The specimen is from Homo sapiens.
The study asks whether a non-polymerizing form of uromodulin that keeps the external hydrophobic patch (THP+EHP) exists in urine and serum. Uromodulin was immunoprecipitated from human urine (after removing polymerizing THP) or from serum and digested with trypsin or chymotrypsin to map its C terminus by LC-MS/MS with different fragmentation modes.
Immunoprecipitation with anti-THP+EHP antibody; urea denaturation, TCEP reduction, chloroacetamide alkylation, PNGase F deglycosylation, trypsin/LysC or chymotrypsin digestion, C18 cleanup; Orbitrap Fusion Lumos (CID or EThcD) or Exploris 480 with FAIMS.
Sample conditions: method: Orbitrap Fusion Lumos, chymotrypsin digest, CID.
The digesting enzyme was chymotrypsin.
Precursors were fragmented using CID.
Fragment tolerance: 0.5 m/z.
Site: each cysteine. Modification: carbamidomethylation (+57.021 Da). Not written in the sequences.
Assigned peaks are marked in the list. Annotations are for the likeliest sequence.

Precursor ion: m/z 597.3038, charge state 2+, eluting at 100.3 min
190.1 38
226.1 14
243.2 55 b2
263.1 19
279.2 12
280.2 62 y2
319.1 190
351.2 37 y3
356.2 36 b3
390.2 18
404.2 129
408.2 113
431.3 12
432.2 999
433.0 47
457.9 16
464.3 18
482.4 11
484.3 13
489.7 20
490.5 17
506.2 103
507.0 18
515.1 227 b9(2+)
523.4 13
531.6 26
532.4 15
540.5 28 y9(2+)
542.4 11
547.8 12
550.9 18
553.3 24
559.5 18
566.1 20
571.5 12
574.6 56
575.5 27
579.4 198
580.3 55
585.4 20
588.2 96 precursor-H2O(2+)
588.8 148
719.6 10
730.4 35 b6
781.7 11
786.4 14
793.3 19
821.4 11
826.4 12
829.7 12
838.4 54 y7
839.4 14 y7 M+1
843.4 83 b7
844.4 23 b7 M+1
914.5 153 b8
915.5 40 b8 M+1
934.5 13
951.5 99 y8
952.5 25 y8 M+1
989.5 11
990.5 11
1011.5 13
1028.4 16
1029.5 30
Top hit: NQLKDMLANF
Certainty: confident
Mods: none
Elemental formula: C52H84N14O16S
Precursor error: +1.7 ppm
Share of listed intensity explained: 29%
Species: Homo sapiens
Measured neutral mass: 1192.593 Da